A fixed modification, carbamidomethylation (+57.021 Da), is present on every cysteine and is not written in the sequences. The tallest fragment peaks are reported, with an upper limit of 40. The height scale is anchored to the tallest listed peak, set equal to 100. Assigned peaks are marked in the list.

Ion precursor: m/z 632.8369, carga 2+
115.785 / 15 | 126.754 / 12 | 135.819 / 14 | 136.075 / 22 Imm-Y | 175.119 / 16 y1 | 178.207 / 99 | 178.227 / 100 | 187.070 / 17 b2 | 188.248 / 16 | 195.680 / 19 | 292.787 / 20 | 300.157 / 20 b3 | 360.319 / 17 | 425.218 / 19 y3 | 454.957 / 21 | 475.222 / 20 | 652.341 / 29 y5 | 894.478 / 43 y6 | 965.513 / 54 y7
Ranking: {"DALAK(+114.04)NLYSR": "probable, 85%", "DALAK(+114.04)NIYSR": "unlikely, 15%"}
Modifications: a diglycine remnant of ubiquitin on K5; Theoretical neutral mass: 1263.6571 Da; Mass error: +1.7 ppm; Explained intensity: 38%; Bond coverage: 6 of 9; Neutral mass: 1263.659 Da

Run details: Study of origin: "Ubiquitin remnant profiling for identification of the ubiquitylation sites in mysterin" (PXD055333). Organism of origin: Homo sapiens. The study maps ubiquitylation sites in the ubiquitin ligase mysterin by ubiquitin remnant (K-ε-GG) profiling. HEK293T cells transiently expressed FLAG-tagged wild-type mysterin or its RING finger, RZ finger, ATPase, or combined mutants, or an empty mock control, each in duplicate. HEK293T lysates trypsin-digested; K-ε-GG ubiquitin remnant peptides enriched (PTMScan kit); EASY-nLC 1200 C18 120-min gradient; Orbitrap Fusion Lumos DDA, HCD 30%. Conditions of this sample: strain: HEK293T; material: cells; genotype: mysterin RING finger mutant (H4014N) overexpression; extract: K-ε-GG ubiquitin remnant peptide enrichment. Digestion of the proteins employed trypsin. Recorded with HCD fragmentation (instrument: Orbitrap Fusion Lumos).